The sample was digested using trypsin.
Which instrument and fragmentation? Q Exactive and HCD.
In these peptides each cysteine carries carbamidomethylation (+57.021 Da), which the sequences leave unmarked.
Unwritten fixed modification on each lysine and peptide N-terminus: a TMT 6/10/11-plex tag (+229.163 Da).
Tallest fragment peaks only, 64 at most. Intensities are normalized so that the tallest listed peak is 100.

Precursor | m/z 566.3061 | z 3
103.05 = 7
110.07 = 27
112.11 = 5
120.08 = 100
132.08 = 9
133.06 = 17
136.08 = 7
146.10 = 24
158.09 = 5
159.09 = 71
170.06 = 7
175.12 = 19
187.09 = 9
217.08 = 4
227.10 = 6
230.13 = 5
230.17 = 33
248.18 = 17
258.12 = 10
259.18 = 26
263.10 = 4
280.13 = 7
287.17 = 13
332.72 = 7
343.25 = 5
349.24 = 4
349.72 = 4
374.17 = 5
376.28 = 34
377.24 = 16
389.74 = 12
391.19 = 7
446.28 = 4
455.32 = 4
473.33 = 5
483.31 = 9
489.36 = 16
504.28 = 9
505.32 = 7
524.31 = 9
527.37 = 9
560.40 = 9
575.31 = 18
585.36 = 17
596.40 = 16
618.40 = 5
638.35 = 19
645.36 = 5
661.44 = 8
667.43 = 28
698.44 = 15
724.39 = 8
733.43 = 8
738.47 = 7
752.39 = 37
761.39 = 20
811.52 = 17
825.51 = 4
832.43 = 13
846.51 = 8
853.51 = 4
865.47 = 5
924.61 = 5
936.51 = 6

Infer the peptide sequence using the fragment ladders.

Precursor: m/z 566.3061; charge: 3+; neutral mass: 1695.896 Da.

y ions: C-terminus first, starting mass water plus a proton (19.018):
y1 175.12: +156.10 = R
y3 391.19: +216.07 = a gap that fits D + T, or E + S (order open)
y4 504.28: +113.09 = L/I
y5 575.31: +71.03 = A
y6 761.39: +186.08 = W
y7 832.43: +71.04 = A
Last y ion to MH+: 864.47 = a gap, left open

b fragments, read from the N-terminus, starting with one proton (1.007):
b1 377.24: +376.23 = F with the terminal +229.16
b2 524.31: +147.07 = F
b3 638.35: +114.04 = N
b4 752.39: +114.04 = N
b5 865.47: +113.08 = L/I
b6 936.51: +71.04 = A

These singly charged ions give only part of the sequence: FFNNLAWAL{216.07}R. L stands for leucine or isoleucine, which have the same mass.

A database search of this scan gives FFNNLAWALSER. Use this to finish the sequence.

216.07 Da is SE, whose residues add up to 216.075.
Whole peptide: calculated 1695.894 Da, measured 1695.896.

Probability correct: 99%
Peak identities: imm F at 120.08, y1-NH3 at 158.09, imm W at 159.09, y1 at 175.12, int(SE) at 217.08, int(AW-CO) at 230.13, cleaved tag at 230.17, int(AW) at 258.12, a1 at 349.24, y3-NH3 at 374.17, b1 at 377.24, y3 at 391.19, y4 at 504.28, b2 at 524.31, y5 at 575.31, b3 at 638.35, a4 at 724.39, b4 at 752.39, y6 at 761.39, y7 at 832.43, b5 at 865.47, b6 at 936.51